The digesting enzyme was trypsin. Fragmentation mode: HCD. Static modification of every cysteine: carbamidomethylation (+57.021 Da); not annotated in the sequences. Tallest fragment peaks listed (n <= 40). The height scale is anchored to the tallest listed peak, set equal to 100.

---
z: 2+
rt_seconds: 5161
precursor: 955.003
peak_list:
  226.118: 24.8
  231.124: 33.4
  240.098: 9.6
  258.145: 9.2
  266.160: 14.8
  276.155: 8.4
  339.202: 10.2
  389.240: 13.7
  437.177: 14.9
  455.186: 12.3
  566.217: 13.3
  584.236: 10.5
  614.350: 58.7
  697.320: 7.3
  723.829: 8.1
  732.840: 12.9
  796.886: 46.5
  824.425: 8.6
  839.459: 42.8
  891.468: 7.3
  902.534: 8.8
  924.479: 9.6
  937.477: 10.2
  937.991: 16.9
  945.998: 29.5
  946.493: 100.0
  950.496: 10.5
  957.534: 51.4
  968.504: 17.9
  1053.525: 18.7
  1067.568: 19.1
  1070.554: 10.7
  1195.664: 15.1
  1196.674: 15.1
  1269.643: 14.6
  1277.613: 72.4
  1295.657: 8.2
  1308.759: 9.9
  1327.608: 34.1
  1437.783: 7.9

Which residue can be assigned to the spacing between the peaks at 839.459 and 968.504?
The gap amounts to 129.045; the matching residue is glutamate (E) at residue mass 129.043.

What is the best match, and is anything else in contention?
QQNTELKVEPQPQIEK, probability 0.99

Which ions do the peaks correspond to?
226.118: int. PQ, 240.098: b2-NH3, 258.145: y2-H2O, 276.155: y2, 339.202: int. PQI, 389.240: y3, 455.186: b4-NH3, 584.236: b5-NH3, 614.350: y5, 697.320: b6-NH3, 824.425: b7-H2O, 839.459: y7, 924.479: b8-NH3, 945.998: parent-H2O^2, 946.493: parent-NH3^2, 950.496: y8-H2O, 968.504: y8, 1053.525: b9-NH3, 1067.568: y9, 1070.554: b9, 1195.664: y10, 1196.674: y10+i, 1295.657: b11, 1308.759: y11, 1437.783: y12